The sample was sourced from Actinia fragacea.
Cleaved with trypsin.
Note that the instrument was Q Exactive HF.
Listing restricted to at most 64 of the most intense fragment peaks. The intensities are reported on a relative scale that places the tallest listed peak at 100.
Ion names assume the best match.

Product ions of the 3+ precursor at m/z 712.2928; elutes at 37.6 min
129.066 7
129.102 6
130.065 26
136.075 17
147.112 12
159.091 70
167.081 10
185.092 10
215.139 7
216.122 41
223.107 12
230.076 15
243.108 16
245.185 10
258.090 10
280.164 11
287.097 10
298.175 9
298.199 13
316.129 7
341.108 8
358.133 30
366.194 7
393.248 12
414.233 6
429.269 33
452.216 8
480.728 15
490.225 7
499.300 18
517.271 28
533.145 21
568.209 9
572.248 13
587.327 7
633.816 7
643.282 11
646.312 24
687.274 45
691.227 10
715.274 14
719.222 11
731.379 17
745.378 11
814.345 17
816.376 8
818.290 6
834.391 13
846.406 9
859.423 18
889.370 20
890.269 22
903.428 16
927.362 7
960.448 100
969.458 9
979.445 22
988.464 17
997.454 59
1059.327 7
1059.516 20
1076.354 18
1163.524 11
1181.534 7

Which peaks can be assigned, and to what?
147.112 (y(1) +K), 393.248 (y(3) +FV), 587.327 (y(5) +GH), 731.379 (y(7) +GS), 366.194 (y(7)++), 846.406 (y(8) +D), 903.428 (y(9) +G), 452.216 (y(9)++), 960.448 (y(10) +G), 480.728 (y(10)++), 1059.516 (y(11) +V), 889.370 (y(16)++), 129.066 (b(2) +AG), 243.108 (b(3) +N), 358.133 (b(4) +D), 890.269 (b(8)), 1076.354 (b(9) +W), 129.102 (y(1)-H2O), 341.108 (b(4)-NH3), 1059.327 (b(9)-NH3), 230.076 (int(GGD)), 287.097 (int(GND)), 533.145 (int(DPC[Carbamidomethyl]C[Carbamidomethyl])), 719.222 (int(PC[Carbamidomethyl]C[Carbamidomethyl]DW)), 818.290 (int(PC[Carbamidomethyl]C[Carbamidomethyl]DWV)), 159.091 (W immonium)

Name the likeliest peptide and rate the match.
AGNDPC[Carbamidomethyl]C[Carbamidomethyl]DWVGGDGSGHFVK
Estimated confidence: confident

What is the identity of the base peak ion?
m/z 960.448 is due to y(10), that is, the last 10 residues (GGDGSGHFVK), charge 1+.

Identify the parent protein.
6-phosphogluconate dehydrogenase, decarboxylating (LOC116298045, A0A6P8IBN0, Actinia tenebrosa), residues 166 to 185.